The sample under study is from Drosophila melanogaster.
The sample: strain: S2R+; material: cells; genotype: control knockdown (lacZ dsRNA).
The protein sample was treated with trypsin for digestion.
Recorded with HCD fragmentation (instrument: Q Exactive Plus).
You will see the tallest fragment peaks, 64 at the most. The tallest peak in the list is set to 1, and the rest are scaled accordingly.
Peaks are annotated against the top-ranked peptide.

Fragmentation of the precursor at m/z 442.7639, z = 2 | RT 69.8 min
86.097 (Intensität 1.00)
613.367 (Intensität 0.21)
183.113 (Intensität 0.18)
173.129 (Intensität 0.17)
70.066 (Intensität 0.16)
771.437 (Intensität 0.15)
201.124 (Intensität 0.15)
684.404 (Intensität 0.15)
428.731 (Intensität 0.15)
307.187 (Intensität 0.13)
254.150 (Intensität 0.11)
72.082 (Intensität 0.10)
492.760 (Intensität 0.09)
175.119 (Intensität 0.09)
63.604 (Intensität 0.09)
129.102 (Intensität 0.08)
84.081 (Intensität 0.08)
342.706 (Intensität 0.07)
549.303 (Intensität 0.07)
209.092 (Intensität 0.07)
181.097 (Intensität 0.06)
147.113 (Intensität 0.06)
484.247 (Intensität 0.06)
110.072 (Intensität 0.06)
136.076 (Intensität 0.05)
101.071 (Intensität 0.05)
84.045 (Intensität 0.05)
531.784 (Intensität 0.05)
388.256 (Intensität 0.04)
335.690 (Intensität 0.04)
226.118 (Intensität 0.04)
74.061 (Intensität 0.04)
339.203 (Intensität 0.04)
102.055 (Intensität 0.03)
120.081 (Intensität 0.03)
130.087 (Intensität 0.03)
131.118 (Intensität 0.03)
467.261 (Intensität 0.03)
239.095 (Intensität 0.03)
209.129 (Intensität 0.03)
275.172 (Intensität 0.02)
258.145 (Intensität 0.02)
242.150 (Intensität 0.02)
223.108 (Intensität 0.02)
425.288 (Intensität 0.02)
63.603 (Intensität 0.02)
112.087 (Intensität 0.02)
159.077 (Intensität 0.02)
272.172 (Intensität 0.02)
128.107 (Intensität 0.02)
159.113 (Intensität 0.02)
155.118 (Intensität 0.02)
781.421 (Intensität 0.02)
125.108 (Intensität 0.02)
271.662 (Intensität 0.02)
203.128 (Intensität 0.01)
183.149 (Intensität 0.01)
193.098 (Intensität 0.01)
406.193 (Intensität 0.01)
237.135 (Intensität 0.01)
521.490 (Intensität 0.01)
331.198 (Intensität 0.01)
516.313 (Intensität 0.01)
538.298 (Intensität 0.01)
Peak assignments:
y1	147.113
y2	275.172
y3	388.256
y4	516.313
y5	613.367
y5^2	307.187
y6	684.404
y6^2	342.706
y7	771.437
b2	201.124
y1-18	129.102
y1-17	130.087
y2-17	258.145
b2-18	183.113
b3-18	254.150
a2	173.129
SA internal	159.077
PQ internal	226.118
QL internal	242.150
PQL internal	339.203
PQLQ internal	467.261
Imm-P	70.066
Imm-Q-17	84.045
Imm-K-17	84.081
Imm-L/I	86.097
Imm-Q	101.071
Peptide call: LSAPQLQK - very high, 99%
Modifications: none
Molecular formula: C39H69N11O12
Precursor mass error: +0.6 ppm
Explained intensity: 68%
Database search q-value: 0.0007
Protein: Ribosome quality control complex subunit NEMF homolog (Clbn, Q9VBX1)
Location: 982-989
Organism: Drosophila melanogaster